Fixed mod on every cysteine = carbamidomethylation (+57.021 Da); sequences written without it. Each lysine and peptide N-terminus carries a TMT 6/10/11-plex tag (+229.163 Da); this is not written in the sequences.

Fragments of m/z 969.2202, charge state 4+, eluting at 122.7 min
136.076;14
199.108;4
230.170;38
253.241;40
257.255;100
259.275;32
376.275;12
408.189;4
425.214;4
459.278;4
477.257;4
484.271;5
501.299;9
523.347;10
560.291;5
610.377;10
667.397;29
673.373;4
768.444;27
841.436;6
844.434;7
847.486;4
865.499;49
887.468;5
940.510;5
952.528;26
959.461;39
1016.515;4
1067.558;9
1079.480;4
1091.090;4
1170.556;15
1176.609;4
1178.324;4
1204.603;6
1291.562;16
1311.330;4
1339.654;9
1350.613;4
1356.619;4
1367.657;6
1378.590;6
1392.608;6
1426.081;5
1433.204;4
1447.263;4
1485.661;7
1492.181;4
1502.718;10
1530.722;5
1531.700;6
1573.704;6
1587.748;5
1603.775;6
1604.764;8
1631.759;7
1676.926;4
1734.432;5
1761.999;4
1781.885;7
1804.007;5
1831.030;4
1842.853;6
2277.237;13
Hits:
1. DRPPYVSCYYTPDKTSEECDSPTGSFK (0.99)
PTMs: only the fixed ones | Elemental formula: C161[13C]12H260N37[15N]3O56S2 | Share of listed intensity explained: 44% | Precursor neutral mass: 3872.852 Da | Order not fixed by the main ion series: D1-R2, P3-C8, P12-S16, E18-C19
Labelled peaks:
m/z 865.499: y6+
m/z 230.170: intact tag
m/z 667.397: y4+
m/z 768.444: y5+
m/z 952.528: y7+
m/z 136.076: imm Y
m/z 376.275: y1+
m/z 1502.718: a10+
m/z 610.377: y3+
m/z 523.347: y2+
m/z 1067.558: y8+
m/z 501.299: b2+
m/z 1485.661: y11+
m/z 1631.759: b11+
m/z 1204.603: b8+
m/z 1603.775: a11+
m/z 1367.657: b9+
m/z 841.436: b5-NH3+
m/z 1530.722: b10+
m/z 484.271: b2-NH3+
m/z 887.468: int. PDKTSE
m/z 940.510: b6-NH3+
m/z 1176.609: a8+
m/z 847.486: y6-H2O+
m/z 1350.613: b9-NH3+
m/z 1356.619: y10+

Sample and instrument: Sample source (organism): Mytilus galloprovincialis. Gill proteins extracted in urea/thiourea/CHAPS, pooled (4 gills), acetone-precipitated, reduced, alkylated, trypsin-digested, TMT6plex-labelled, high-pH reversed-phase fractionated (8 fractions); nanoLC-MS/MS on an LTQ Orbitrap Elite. Experimental condition: run type: fraction series; material: gills; mixed conditions: control, solvent control (acetone) and TDCPP 10 µg/L at 7 and 28 days; extract: high pH reversed-phase peptide fraction; fraction: fraction 4. Proteolysis: trypsin. Instrument: LTQ Orbitrap Elite.